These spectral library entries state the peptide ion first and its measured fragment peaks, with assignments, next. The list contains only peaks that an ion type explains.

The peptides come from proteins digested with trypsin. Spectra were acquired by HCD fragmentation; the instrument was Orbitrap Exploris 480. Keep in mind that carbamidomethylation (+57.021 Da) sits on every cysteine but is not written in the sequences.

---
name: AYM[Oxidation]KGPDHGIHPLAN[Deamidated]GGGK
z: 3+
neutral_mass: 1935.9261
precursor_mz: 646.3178
masses: [104.05, 110.07, 129.10, 136.08, 147.11, 247.11, 318.18, 357.69, 433.21, 504.24, 511.27, 579.80, 617.32, 637.31, 714.38, 851.44, 1021.54, 1158.61]
heights: [708, 448, 813, 455, 155, 308, 487, 435, 305, 287, 165, 539, 124, 148, 1000, 240, 284, 147]
assignment: ["imm(M)", "imm(H)", "y1-H2O", "imm(Y)", "y1", "b4-NH3++", "y4", "y8++", "y5", "y6", "y11++", "y12++", "y7", "y13++", "y8", "y9", "y11", "y12"]
Assignment confidence: 0.95
Other possibilities: AYMKGP[Oxidation]DHGIHPLAN[Deamidated]GGGK 0.05

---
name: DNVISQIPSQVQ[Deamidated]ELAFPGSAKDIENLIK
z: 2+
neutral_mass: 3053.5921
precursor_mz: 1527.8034
masses: [230.08, 329.14, 442.23, 487.32, 511.25, 529.26, 616.37, 639.31, 657.32, 729.45, 742.41, 752.39, 753.38, 770.40, 844.47, 972.56, 1143.11, 1181.62, 1182.62, 1199.65, 1263.68, 1267.69, 1284.71, 1285.72, 1307.21, 1363.75, 1431.79, 1432.78, 1454.76, 1470.30, 1502.82, 1503.82, 1518.80, 1519.30, 1552.80, 1615.90, 1616.91, 1623.83, 1770.90, 1874.00, 1973.08, 2285.22]
heights: [174, 562, 449, 133, 70, 134, 72, 355, 387, 139, 87, 87, 257, 716, 88, 76, 981, 102, 112, 245, 78, 57, 987, 1000, 326, 147, 298, 310, 77, 246, 181, 230, 259, 656, 60, 75, 144, 101, 172, 109, 94, 486]
assignment: ["b2", "b3", "b4", "y4", "b5-H2O", "b5", "y5", "b6-H2O", "b6", "y6", "a7", "b7-H2O", "b7-NH3", "b7", "y7", "y8", "y21++", "b11", "b11 13C", "y22++", "y23++", "y12-NH3", "y12", "y12 13C", "y24++", "y25++", "y13", "y13 13C", "b27++", "y27++", "y14", "y14 13C", "p-H2O++", "p-NH3++", "b14", "y15", "y15 13C", "b15", "b16", "y17", "y18", "y21"]
Assignment confidence: 0.85